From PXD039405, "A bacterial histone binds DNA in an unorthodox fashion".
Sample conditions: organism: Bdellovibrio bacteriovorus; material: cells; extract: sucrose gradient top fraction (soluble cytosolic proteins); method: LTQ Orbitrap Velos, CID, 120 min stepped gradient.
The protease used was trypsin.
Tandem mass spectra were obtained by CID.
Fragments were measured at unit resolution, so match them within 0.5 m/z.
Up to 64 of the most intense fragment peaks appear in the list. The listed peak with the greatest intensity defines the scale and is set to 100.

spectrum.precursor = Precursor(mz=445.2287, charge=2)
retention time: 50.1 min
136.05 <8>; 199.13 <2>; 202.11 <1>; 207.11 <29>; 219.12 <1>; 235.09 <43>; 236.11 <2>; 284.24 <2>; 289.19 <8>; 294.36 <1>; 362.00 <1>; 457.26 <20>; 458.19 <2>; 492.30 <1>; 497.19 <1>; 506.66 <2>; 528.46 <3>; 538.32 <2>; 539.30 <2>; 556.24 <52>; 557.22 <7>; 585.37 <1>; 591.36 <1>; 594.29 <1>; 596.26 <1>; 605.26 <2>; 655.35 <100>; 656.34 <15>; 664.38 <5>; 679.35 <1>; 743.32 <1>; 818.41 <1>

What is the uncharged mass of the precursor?
888.443 Da, from (m/z − 1.00728) × 2.

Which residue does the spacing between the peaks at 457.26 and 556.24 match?
Subtraction gives 98.98, which matches the residue mass of valine (V) (99.07).

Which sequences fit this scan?
1) AYVVYM[Oxidation]K (prob. 99%)

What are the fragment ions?
136.05 [immonium Y], 207.11 [a2], 235.09 [b2], 457.26 [y3], 458.19 [y3 iso1], 538.32 [y4-H2O], 556.24 [y4], 557.22 [y4 iso1], 596.26 [b5], 655.35 [y5], 656.34 [y5 iso1], 743.32 [b6]

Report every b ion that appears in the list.
b2, b5 and b6.